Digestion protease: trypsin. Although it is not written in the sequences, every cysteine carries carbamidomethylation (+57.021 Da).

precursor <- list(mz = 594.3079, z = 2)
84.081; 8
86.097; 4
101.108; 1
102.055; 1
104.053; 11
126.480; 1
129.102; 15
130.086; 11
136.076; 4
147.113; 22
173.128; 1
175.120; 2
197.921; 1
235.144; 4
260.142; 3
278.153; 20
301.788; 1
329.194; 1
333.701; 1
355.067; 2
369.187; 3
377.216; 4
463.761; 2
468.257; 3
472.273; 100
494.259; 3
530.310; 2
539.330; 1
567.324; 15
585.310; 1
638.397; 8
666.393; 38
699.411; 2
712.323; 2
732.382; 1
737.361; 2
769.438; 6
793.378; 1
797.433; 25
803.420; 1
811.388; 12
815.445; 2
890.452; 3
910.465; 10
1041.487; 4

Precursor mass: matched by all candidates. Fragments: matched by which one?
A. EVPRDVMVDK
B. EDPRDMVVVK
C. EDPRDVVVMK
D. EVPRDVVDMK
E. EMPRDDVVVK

The answer is C. b and y ions that find a matching peak: 2 for A, 3 for B, 8 for C, 4 for D and 2 for E.

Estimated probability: 0.99
Ions assigned: 84.081 [immonium K-NH3]; 101.108 [immonium K]; 102.055 [a1]; 104.053 [immonium M]; 129.102 [y1-H2O]; 130.086 [y1-NH3]; 147.113 [y1]; 260.142 [y2-H2O]; 278.153 [y2]; 369.187 [int(DPR)]; 377.216 [y3]; 463.761 [y8-NH3++]; 468.257 [int(PRDV)]; 472.273 [y8++]; 567.324 [int(PRDVV)]; 585.310 [p-H2O++]; 666.393 [int(PRDVVV)]; 712.323 [b6]; 793.378 [b7-H2O]; 811.388 [b7]; 910.465 [b8]; 1041.487 [b9]